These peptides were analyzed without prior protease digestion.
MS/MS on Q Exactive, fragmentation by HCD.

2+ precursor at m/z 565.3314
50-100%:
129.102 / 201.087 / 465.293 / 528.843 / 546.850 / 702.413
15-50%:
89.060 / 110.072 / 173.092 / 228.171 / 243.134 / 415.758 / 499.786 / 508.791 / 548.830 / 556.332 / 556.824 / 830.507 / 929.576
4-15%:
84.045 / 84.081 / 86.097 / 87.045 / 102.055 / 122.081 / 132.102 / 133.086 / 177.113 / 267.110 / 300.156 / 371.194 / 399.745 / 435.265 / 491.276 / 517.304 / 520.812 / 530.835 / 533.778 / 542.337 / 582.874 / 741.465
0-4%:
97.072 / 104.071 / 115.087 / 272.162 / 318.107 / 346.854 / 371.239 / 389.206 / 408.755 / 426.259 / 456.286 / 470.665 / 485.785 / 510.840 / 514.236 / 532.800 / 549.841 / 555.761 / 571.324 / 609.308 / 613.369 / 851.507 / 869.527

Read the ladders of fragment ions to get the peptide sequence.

Precursor (2+) at m/z 565.3314: neutral mass 1128.648 Da.

Reading the y ions from the C-terminus, with water plus a proton (19.018) as the start:
y1 132.102: +113.084 = L/I
y3 389.206: +257.104 = a mass that would fit A + W, or E + Q
y4 517.304: +128.098 = K
y6 702.413: +185.109 = a mass that would fit G + K
y7 830.507: +128.094 = K
y8 929.576: +99.069 = V
The whole peptide (MH+) lies 200.08 above the last y ion, matching a mass that would fit A + E, or C + P

b series from the N-terminal end, starting value H+ (1.007):
b2 201.087: +200.080 = a mass that would fit A + E, or C + P
b3 300.156: +99.069 = V
b? 613.369: +313.213 = a gap, left open
b? 741.465: +128.096 = K
b? 869.527: +128.062 = Q
From the final b ion to the full peptide (MH+, water subtracted): 242.12 = a mass that would fit E + L/I, or K + N, or N + Q

Between the cleavages of b 869.527 and y 132.102, by the precursor mass: 129.03 = E

Reading, N- to C-terminus: [200.080 Da]VK[185.109 Da]KQEL (unresolved stretches are given as masses). L is written for L/I.

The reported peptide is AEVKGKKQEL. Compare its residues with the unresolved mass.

AE accounts for the 200.080 gap (calc. 200.080).
GK accounts for the 185.109 gap (calc. 185.116).
The peptide's calculated mass is 1128.650 Da.

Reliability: 99%
Labelled peaks: 465.29 y8++ | 201.09 b2 | 702.41 y6 | 499.79 b9++ | 830.51 y7 | 556.82 precursor-NH3++ | 243.13 y2-H2O | 415.76 y7++ | 173.09 a2 | 556.33 precursor-H2O++ | 228.17 int(VK) | 929.58 y8 | 84.08 immonium K-NH3 | 435.27 b8++ | 300.16 b3 | 741.47 b7 | 517.30 y4 | 86.10 immonium L/I | 491.28 b9-NH3++ | 520.81 y9-H2O++ | 132.10 y1 | 84.05 immonium E-H2O | 102.06 immonium E | 371.19 y3-H2O | 389.21 y3 | 869.53 b8 | 851.51 b8-H2O | 272.16 a3 | 426.26 b8-H2O++ | 456.29 y8-H2O++ | 613.37 b6 | 371.24 b7++